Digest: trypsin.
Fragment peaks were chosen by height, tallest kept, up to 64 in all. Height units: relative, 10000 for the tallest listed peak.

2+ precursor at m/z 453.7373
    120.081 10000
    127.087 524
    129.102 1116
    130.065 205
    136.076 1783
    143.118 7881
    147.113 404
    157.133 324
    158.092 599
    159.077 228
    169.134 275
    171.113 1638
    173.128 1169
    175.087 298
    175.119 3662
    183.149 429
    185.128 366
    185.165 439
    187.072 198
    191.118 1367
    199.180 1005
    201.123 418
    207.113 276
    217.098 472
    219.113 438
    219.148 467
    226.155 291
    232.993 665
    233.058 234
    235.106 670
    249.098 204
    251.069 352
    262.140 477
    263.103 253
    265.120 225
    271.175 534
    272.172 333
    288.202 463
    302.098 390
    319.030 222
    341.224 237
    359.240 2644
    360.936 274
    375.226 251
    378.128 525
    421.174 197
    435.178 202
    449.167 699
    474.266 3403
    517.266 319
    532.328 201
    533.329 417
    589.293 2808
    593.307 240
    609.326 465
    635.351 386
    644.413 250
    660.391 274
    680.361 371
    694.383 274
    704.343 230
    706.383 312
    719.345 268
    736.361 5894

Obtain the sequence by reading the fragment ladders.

The neutral mass calculated from the precursor m/z 453.7373 and charge 2+ is 905.460 Da.

Series: y; read from: C-terminus; start: water plus a proton (19.018):
y1 175.119: +156.101 = R
y2 288.202: +113.083 = L/I
y3 359.240: +71.038 = A
y4 474.266: +115.026 = D
y5 589.293: +115.027 = D
y6 736.361: +147.068 = F
MH+ minus the last y ion: 170.11 = a gap (could be A + V, or G + L/I, in either order)

From these steps alone: [170.11]FDDALR. Leu and Ile weigh the same, so both are written L.

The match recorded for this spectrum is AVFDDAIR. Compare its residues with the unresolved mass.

170.11 = AV (calculated 170.106)
The peptide's calculated mass is 905.461 Da.

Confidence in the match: very strong, 99%
Fragment annotation: y1+ = 175.119; y2+ = 288.202; y3+ = 359.240; y4+ = 474.266; y5+ = 589.293; y6+ = 736.361; b2+ = 171.113; y1-NH3+ = 158.092; y2-NH3+ = 271.175; a2+ = 143.118; int AI-CO = 157.133; int DA-CO = 159.077; int AI = 185.128; int DA = 187.072; int FD-CO = 235.106; int FD = 263.103; int DDA = 302.098; int FDD = 378.128; int FDDA = 449.167; imm F = 120.081